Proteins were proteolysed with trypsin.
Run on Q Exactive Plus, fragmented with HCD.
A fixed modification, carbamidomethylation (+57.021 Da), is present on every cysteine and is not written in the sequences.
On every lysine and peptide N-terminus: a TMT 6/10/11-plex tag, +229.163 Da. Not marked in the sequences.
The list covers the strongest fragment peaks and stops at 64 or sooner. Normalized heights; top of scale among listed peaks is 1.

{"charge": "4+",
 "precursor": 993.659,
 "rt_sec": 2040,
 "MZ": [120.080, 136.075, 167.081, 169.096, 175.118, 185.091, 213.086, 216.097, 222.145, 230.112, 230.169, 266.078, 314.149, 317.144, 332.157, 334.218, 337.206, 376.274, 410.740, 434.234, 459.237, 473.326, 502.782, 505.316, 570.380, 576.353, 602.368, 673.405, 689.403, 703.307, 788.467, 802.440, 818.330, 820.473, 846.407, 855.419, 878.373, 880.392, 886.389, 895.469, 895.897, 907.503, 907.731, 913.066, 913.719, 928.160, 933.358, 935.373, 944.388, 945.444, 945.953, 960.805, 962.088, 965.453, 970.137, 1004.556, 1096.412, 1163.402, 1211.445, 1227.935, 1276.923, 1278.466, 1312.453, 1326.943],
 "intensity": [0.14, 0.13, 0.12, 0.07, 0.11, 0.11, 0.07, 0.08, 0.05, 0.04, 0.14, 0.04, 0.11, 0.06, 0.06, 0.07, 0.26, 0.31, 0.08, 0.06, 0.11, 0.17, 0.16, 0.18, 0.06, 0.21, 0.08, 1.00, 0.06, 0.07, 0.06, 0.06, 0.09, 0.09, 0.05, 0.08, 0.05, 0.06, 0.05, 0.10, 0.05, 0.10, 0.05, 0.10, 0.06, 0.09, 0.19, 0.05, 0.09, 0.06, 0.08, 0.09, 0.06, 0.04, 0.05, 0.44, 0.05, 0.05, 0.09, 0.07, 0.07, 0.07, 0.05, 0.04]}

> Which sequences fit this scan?
#1 GGDEDDDYDNDDDDAERS(+79.97)DEVSQTPSFPAEK | fairly high, 95%

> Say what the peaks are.
120.080 = F immonium, 136.075 = Y immonium, 167.081 = int PS-18, 169.096 = int PA, 185.091 = int PS, 216.097 = int SQ, 230.112 = int QT, 230.169 = cleaved tag, 314.149 = int PSF-18, 317.144 = int SQT, 332.157 = int PSF, 337.206 = y4^2, 376.274 = y1, 410.740 = y5^2, 459.237 = b3, 502.782 = y7^2, 505.316 = y2, 576.353 = y3, 673.405 = y4, 703.307 = b5, 818.330 = b6, 820.473 = y5, 907.503 = y6, 933.358 = b7, 1004.556 = y7, 1096.412 = b8, 1211.445 = b9, 1227.935 = b20-98^2, 1276.923 = b20^2

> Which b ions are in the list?
b3, b5, b6, b7, b8, b9 and b20.

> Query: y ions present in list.
y1, y2, y3, y4, y5, y6 and y7.

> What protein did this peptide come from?
Protein scribble homolog (scrib, Q4H4B6), residues 582 to 612.

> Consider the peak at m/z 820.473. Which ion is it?
m/z 820.473, ion y5, the last 5 residues (FPAEK), charge 1+.